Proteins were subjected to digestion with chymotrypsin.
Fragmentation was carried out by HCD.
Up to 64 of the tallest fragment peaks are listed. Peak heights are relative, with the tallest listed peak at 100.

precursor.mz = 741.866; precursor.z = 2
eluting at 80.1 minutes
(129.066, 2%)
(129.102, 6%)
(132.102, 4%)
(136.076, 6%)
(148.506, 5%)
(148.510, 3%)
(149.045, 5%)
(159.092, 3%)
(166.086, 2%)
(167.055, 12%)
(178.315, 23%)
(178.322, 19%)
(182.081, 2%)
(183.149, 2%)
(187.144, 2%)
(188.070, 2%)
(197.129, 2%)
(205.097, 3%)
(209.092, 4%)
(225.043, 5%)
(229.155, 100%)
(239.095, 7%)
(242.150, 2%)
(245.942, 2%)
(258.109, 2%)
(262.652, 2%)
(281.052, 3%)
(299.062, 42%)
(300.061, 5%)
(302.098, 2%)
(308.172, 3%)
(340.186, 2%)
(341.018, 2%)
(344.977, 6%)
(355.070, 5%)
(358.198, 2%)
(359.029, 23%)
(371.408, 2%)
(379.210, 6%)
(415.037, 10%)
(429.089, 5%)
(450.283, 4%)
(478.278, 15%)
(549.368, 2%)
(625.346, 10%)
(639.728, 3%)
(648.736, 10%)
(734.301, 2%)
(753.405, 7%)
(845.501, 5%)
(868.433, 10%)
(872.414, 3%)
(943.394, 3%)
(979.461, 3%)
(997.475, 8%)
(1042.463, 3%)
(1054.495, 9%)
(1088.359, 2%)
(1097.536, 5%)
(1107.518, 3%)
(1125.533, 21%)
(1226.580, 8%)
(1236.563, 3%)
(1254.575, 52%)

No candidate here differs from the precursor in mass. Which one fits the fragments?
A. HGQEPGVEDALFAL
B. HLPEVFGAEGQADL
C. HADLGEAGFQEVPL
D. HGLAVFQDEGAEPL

The answer is D. b and y ions matched to peaks: 1 for A, 1 for B, 3 for C and 13 for D.

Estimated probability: 0.99
Peak assignments: 132.10: y1; 229.16: y2; 358.20: y3; 308.17: b3; 379.21: b4; 478.28: b5; 625.35: b6; 753.41: b7; 868.43: b8; 997.48: b9; 1054.50: b10; 1125.53: b11; 1254.58: b12; 340.19: y3-H2O; 979.46: b9-H2O; 1107.52: b11-H2O; 1236.56: b12-H2O; 450.28: a5; 1097.54: a11; 1226.58: a12; 129.07: GA internal; 242.15: GLA internal; 258.11: EGA internal; 302.10: DEG internal